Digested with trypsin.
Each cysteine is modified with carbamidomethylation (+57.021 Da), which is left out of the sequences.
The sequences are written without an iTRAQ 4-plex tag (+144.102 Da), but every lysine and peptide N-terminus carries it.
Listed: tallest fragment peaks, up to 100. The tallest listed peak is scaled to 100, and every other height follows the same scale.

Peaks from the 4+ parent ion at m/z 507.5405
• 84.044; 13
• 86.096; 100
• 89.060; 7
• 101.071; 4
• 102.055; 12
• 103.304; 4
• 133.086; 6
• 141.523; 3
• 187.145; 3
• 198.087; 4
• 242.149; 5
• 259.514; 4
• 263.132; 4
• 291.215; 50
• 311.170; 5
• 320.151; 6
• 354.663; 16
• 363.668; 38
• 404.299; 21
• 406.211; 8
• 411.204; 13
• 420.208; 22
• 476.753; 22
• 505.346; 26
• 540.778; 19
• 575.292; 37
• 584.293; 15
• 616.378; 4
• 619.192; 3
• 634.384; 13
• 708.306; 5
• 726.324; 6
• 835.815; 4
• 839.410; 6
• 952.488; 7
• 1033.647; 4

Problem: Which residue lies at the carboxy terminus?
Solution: Residue: lysine (K).

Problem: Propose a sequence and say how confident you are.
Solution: NEHNSILQSLLETLK
ID confidence: 99%

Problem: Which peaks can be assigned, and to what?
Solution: 84.04 is imm. E-18, 86.10 is imm. L/I, 101.07 is imm. Q, 102.06 is imm. E, 242.15 is int. LQ, 263.13 is b(3)^2, 291.22 is y(1), 320.15 is b(4)^2, 354.66 is b(5)-18^2, 363.67 is b(5)^2, 404.30 is y(2), 411.20 is b(6)-18^2, 420.21 is b(6)^2, 476.75 is b(7)^2, 505.35 is y(3), 540.78 is b(8)^2, 575.29 is b(9)-18^2, 584.29 is b(9)^2, 616.38 is y(4)-18, 634.38 is y(4), 708.31 is b(5)-18, 726.32 is b(5), 839.41 is b(6), 952.49 is b(7)